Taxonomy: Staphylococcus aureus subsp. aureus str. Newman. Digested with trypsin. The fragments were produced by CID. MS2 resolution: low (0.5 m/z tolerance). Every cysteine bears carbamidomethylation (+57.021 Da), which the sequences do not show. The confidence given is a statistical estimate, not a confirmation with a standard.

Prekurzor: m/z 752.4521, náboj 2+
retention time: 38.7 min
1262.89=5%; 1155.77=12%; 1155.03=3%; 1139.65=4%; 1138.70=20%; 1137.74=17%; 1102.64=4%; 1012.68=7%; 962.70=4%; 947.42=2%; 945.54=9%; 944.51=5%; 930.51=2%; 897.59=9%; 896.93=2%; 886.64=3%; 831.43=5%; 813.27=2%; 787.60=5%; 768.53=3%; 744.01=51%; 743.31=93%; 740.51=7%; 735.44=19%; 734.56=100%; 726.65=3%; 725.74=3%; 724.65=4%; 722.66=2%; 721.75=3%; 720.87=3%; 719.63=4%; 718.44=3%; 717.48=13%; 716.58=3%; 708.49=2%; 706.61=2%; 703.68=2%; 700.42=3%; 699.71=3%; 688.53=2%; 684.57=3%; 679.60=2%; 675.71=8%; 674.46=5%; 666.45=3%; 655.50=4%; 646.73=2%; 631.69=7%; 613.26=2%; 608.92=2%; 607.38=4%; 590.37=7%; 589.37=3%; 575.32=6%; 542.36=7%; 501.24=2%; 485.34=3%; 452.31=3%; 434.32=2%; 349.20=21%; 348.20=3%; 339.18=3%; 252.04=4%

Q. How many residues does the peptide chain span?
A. Its length is 13 residues.

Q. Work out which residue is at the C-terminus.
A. That is lysine (K).

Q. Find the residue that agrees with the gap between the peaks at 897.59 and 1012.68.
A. The gap comes to 115.09. The residue that fits is aspartate (D), residue mass 115.03.

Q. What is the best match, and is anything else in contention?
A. QINK(+8)DELIGK(+8)PPK(+8)
Estimated probability: 0.99

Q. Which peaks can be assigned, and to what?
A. [(743.31, "precursor-18^2"), (349.20, "y3"), (1138.70, "b10-17"), (1137.74, "b10-18"), (1155.77, "b10"), (897.59, "y8"), (945.54, "b8-17"), (675.71, "b12^2"), (1012.68, "y9"), (542.36, "y5"), (590.37, "b5-17"), (1262.89, "y11"), (944.51, "b8-18"), (831.43, "b7-18"), (607.38, "b5"), (655.50, "y6"), (962.70, "b8"), (1139.65, "b10-17+i"), (768.53, "y7"), (339.18, "b3-17"), (485.34, "y4"), (589.37, "b5-18"), (688.53, "y12^2")]

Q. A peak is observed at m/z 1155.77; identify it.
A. The annotation at m/z 1155.77 is b10, which stands for the first 10 residues (QINKDELIGK), charge 1+.

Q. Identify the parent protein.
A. HPr kinase/phosphorylase (hprK, A6QF68), residues 181 to 193.